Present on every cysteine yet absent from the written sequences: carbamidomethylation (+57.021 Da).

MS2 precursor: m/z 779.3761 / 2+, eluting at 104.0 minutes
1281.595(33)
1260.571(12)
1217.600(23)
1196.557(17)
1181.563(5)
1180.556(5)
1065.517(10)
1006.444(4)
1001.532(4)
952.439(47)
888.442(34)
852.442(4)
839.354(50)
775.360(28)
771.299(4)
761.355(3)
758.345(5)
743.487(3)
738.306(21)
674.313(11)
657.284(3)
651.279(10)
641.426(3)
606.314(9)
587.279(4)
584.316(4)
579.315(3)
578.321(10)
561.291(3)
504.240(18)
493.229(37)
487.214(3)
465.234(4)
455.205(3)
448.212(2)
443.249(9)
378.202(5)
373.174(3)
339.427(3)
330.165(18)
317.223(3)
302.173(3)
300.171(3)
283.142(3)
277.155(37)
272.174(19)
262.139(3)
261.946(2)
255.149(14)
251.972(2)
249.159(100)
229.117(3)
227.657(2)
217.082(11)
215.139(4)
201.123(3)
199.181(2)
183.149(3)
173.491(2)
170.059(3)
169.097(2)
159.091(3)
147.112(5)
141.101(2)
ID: YITDILTSM[Oxidation]NQDK
Match confidence: very strong
PTMs: oxidation on M9
Molecular formula: C66H108N16O25S
Mass error: -1.0 ppm
Explained intensity: 80%
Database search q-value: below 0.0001
Source protein: Beta sliding clamp (B9G79_00140, A0A1Z3N3P9)
Location: 325-337
Taxon: Bdellovibrio bacteriovorus
Neutral mass: 1556.738 Da
Order not fixed by the main ion series: Y1-I2, N10-Q11
What each peak is: 147.11: y1, 262.14: y2, 504.24: y4, 651.28: y5, 738.31: y6, 839.35: y7, 952.44: y8, 1065.52: y9, 1180.56: y10, 1281.60: y11, 277.16: b2, 378.20: b3, 493.23: b4, 606.31: b5, 373.17: y3-NH3, 487.21: y4-NH3, 587.28: y5-CH4SO, 674.31: y6-CH4SO, 775.36: y7-CH4SO, 888.44: y8-CH4SO, 1217.60: y11-CH4SO, 249.16: a2, 465.23: a4, 578.32: a5, 201.12: int DI-CO, 215.14: int IT, 217.08: int TD, 229.12: int DI, 302.17: int LTS, 330.17: int ITD, 443.25: int ITDI, 1181.56: y10 13C

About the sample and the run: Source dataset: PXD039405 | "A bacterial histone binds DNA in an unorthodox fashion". Conditions of this sample: organism: Bdellovibrio bacteriovorus; material: cells; extract: whole cell extract; method: Q Exactive, HCD, 120 min gradient. Peptides were produced with trypsin as the protease. Ions fragmented via HCD.